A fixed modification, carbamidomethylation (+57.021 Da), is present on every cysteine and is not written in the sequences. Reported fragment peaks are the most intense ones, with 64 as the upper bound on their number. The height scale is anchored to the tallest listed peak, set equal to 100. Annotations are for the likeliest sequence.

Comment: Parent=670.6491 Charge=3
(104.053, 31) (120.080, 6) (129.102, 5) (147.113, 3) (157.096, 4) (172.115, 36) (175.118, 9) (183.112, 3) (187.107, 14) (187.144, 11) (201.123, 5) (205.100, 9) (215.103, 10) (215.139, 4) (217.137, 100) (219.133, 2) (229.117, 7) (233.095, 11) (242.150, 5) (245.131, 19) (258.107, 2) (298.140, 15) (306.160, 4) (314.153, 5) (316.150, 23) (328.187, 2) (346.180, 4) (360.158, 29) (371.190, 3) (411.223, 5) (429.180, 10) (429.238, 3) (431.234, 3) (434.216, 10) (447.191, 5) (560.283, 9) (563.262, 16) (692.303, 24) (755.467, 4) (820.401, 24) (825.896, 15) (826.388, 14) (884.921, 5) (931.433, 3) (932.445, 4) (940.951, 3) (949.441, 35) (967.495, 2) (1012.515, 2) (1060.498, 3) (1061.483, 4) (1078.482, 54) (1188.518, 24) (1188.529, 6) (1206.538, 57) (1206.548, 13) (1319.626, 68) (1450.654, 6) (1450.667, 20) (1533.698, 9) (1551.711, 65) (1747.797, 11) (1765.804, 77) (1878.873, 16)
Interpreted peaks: Imm-M (104.053), y1 (175.118), VT-H2O internal (183.112), DV-CO internal (187.107), VT internal (201.123), TM-CO internal (205.100), DV internal (215.103), a2 (217.137), LD internal (229.117), TM internal (233.095), LQ internal (242.150), b2 (245.131), QE internal (258.107), DVT-H2O internal (298.140), y2 (306.160), DVT internal (316.150), LDV internal (328.187), TML internal (346.180), b3 (360.158), LQE internal (371.190), y3 (434.216), DVTM internal (447.191), b5 (560.283), y4 (563.262), y5 (692.303), y6 (820.401), y13++ (825.896), y7-H2O (931.433), b8 (932.445), y7 (949.441), y8 (1078.482), y9-H2O (1188.529), y9 (1206.538), y10 (1319.626), y11 (1450.667), y12-H2O (1533.698), y12 (1551.711), y14-H2O (1747.797), y14 (1765.804), y15 (1878.873)
Candidate: MLDVTMLQEEKEEQMR, very high, 99%
Elemental formula: C82H140N22O30S3
Error: -0.7 ppm
Explained intensity: 82%
Bond coverage: 15 of 15
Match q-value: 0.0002
Measured neutral mass: 2008.925 Da

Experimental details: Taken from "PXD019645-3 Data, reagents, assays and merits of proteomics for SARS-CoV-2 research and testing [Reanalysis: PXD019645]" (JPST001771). Experimental condition: material: cells. For digestion, trypsin was used. Instrument of acquisition: Orbitrap Fusion Lumos.